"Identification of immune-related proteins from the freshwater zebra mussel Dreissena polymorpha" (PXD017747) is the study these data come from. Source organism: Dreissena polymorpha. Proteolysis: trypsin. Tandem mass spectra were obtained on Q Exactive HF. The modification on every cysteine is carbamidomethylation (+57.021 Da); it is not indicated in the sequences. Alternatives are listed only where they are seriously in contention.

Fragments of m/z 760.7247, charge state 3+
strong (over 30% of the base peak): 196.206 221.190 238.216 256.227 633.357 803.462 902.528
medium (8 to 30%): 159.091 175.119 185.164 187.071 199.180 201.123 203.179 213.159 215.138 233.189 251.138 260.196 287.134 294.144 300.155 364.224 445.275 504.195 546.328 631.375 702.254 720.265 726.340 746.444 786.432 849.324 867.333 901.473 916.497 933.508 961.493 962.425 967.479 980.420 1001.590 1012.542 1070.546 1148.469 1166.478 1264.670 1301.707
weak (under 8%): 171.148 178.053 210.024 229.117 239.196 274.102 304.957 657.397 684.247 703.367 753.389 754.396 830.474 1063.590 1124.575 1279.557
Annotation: {"185.164": "internal LV-CO", "187.071": "internal GE", "201.123": "internal LS", "213.159": "internal LV", "229.117": "internal DL", "260.196": "y_2", "274.102": "b_3", "287.134": "internal TGQ", "300.155": "internal IAD", "445.275": "y_4", "504.195": "b_5", "546.328": "y_5", "633.357": "y_6", "702.254": "b_7-H2O", "720.265": "b_7", "746.444": "y_7", "786.432": "y_8-NH3", "803.462": "y_8", "849.324": "b_8-H2O", "867.333": "b_8", "902.528": "y_9", "962.425": "b_9-H2O", "980.420": "b_9", "1001.590": "y_10", "1148.469": "b_11-H2O", "1166.478": "b_11", "1279.557": "b_12"}
Candidates, best first:
1. SGETEDTFIADLVVGLSTGQIK: 99%
Modifications: none
Calculated monoisotopic mass: 2279.1533 Da
Precursor mass error: -0.4 ppm
Intensity explained: 48%
Cleavages seen: 14 of 21
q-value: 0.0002
Species: Dreissena polymorpha
Order taken from the database: S1-E3, T4-E5, D6-T7, A10-D11, G19-Q20, I21-K22